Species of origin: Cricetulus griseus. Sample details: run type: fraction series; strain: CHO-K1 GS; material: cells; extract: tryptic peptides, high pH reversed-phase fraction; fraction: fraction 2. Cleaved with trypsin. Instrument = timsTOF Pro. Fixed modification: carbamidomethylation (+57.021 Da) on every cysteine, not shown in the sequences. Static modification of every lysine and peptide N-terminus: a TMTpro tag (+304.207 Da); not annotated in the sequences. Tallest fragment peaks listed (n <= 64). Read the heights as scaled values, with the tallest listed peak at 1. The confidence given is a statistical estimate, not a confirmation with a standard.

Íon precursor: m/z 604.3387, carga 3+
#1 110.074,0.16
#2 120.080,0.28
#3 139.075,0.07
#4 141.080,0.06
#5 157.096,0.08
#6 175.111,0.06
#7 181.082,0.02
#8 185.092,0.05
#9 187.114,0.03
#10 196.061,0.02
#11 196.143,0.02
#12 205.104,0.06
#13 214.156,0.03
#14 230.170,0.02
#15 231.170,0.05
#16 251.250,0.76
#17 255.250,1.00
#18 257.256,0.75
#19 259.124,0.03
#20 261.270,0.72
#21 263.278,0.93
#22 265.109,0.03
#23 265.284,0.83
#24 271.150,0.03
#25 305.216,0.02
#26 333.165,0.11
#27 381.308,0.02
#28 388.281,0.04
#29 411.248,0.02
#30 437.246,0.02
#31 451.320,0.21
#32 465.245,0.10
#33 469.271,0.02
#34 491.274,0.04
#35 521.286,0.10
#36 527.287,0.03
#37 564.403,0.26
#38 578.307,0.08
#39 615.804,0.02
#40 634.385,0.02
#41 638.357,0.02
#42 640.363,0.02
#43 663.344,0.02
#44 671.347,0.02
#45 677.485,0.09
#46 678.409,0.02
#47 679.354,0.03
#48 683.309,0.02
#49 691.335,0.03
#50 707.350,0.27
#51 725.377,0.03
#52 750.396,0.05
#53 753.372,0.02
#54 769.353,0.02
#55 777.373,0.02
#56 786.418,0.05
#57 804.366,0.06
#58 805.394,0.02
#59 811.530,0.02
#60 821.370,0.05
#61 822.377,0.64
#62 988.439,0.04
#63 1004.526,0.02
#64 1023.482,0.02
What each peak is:
  451.320 y1
  564.403 y2
  677.485 y3
  521.286 b2
  578.307 b3
  707.350 b4
  822.377 b5
  804.366 b5-H2O
  679.354 a4
Candidates, best first:
1) TDGEDPSQLLK: very strong
PTMs: only the fixed ones | Chemical formula: C66[13C]14H133N15[15N]4O27 | Monoisotopic mass: 1809.9969 Da | Bonds covered: 7 of 10 | Protein's organism: Cricetulus griseus